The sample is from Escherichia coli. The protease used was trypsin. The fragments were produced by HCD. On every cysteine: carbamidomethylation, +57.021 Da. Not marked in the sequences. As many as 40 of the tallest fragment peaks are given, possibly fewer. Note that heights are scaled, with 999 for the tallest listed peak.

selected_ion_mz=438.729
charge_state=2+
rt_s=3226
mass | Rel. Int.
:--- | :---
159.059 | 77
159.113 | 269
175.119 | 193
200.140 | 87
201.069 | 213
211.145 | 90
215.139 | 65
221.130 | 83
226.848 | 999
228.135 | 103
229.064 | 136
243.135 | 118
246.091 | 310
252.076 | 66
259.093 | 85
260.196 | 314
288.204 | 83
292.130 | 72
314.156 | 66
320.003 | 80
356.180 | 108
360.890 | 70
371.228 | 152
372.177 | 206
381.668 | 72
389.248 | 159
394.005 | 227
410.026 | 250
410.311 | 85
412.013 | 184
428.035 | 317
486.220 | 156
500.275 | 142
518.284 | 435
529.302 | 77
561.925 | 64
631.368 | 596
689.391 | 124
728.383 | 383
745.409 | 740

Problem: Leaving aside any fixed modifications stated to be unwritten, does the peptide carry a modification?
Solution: No reportable modification.

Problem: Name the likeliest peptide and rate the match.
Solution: MNIEELK (high)

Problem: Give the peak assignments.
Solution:
229.064: b2-NH3
246.091: b2
260.196: y2
371.228: y3-H2O
372.177: int. IEE
486.220: int. NIEE
500.275: y4-H2O
518.284: y4
631.368: y5
728.383: y6-NH3
745.409: y6

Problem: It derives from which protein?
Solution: Protein GnsA (gnsA, P0AC92), residues 1 to 7.

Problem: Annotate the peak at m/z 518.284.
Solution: The ion y4 accounts for m/z 518.284: the last 4 residues (EELK), charge 1+.

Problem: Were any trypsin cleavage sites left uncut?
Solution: None present.

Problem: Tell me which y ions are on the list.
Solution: y2, y4, y5 and y6.